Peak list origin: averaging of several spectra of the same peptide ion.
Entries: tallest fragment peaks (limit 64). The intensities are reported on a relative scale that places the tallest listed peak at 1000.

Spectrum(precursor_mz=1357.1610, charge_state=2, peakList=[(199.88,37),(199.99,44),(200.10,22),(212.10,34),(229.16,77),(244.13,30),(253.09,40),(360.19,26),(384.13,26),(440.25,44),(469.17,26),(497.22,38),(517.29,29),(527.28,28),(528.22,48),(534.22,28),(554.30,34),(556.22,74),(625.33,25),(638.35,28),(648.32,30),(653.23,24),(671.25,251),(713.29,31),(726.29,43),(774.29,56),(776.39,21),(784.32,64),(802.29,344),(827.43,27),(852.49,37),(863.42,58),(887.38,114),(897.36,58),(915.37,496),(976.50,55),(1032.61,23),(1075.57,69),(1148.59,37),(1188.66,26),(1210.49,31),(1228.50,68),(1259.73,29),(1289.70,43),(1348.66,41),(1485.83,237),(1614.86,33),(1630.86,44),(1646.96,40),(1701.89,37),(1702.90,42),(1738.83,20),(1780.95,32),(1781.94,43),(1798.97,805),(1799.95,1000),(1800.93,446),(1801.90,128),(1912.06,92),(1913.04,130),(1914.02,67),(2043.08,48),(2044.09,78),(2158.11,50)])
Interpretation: AMSEHDMLPSEPVTIVLSQMGWVR
Probability: 0.99
Next best: none in contention
Modifications: none
Formula: C118H189N31O36S3
Cleavages seen: 15 of 23
Protein: DNA topoisomerase 4 subunit A (parC, P0AFI2)
Peak labels: HD internal = 253.09; HDM internal = 384.13; SEHD internal = 469.17; HDML internal = 497.22; y4 = 517.29; a5 = 528.22; b5 = 556.22; y5 = 648.32; b6-H2O = 653.23; b6 = 671.25; a7 = 774.29; y6 = 776.39; b7 = 802.29; y7 = 863.42; a8 = 887.38; b8-H2O = 897.36; b8 = 915.37; y8 = 976.50; y9 = 1075.57; y10 = 1188.66; b11-H2O = 1210.49; b11 = 1228.50; y11 = 1289.70; p-NH3++ = 1348.66; y13 = 1485.83; y14 = 1614.86; y15 = 1701.89; y15 iso1 = 1702.90; y16-H2O = 1780.95; y16-NH3 = 1781.94; y16 = 1798.97; y16 iso1 = 1799.95; y18 = 2043.08; y18 iso1 = 2044.09; y19 = 2158.11

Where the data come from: Sample from Escherichia coli. The peptide ions were fragmented by HCD.